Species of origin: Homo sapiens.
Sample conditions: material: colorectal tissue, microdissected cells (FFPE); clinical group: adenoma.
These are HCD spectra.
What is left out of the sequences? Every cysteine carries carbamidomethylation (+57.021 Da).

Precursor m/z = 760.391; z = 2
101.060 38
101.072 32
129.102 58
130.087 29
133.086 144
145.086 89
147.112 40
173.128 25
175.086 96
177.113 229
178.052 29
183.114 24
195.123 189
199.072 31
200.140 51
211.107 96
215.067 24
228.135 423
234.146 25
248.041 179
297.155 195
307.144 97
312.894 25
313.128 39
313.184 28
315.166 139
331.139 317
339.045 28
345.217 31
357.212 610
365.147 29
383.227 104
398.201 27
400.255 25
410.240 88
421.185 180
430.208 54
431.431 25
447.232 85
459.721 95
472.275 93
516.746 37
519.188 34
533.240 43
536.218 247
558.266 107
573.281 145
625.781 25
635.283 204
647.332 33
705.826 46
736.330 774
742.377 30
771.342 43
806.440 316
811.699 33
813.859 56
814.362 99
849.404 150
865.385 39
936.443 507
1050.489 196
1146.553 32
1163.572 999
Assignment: [Carbamyl]-KGKINSITVDNCK
Probability correct: 85%
PTMs: carbamylation on the N-terminus; Molecular formula: C62H110N20O22S; Calculated monoisotopic mass: 1518.7824 Da; Share of listed intensity explained: 55%; Measured neutral mass: 1518.767 Da; Stretches of unproven order: K1-K3
Ion assignments:
129.102  y1-H2O
130.087  y1-NH3
147.112  y1
200.140  internal IN-CO
228.135  internal IN
297.155  internal INS-H2O
307.144  y2
315.166  internal INS
421.185  y3
459.721  y8-H2O++
516.746  y9-H2O++
519.188  y4-NH3
536.218  y4
573.281  y10-H2O++
635.283  y5
736.330  y6
849.404  y7
936.443  y8
1050.489  y9
1146.553  y10-NH3
1163.572  y10